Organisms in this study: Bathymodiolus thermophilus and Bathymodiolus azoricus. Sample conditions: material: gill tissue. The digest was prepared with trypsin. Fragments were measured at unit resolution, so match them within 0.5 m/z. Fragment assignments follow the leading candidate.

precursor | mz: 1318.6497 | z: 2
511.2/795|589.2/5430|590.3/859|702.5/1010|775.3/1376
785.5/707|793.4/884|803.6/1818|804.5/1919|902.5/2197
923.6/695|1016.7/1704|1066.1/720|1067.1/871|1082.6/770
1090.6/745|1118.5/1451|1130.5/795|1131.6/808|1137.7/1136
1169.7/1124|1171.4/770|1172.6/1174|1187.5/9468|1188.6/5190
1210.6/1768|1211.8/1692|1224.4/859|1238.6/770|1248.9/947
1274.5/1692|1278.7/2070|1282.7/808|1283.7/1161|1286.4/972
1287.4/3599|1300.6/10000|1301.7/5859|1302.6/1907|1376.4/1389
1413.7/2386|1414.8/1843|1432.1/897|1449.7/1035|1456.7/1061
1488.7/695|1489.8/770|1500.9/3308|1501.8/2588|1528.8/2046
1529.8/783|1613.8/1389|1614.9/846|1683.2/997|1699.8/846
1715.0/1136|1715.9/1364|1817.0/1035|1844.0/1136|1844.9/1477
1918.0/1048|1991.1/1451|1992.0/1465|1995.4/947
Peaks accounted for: 589.2 y6, 590.3 y6 13C, 702.5 y7, 775.3 b8-H2O, 785.5 y8-H2O, 793.4 b8, 803.6 y8, 902.5 y9, 1016.7 y10, 1118.5 b11-H2O, 1130.5 y11, 1169.7 y12-H2O, 1187.5 y12, 1188.6 y12 13C, 1210.6 y24(2+), 1282.7 y13-H2O, 1283.7 y13-NH3, 1300.6 y13, 1301.7 y13 13C, 1413.7 y14, 1414.8 y14 13C, 1449.7 b14, 1488.7 b15-H2O, 1489.8 b15-NH3, 1500.9 y15, 1501.8 y15 13C, 1613.8 y16, 1614.9 y16 13C, 1715.0 y17, 1715.9 y17 13C, 1817.0 b18-NH3, 1844.0 y18, 1844.9 y18 13C, 1918.0 b19-NH3, 1991.1 y19, 1992.0 y19 13C
Top candidate: ESGDGTVFETLSILGNNVTIGGADNR - near certain
Share of listed intensity explained: 70%
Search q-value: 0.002
Observed mass: 2635.285 Da
Residues the ladder does not order: E1-S2, G3-V7, G21-R26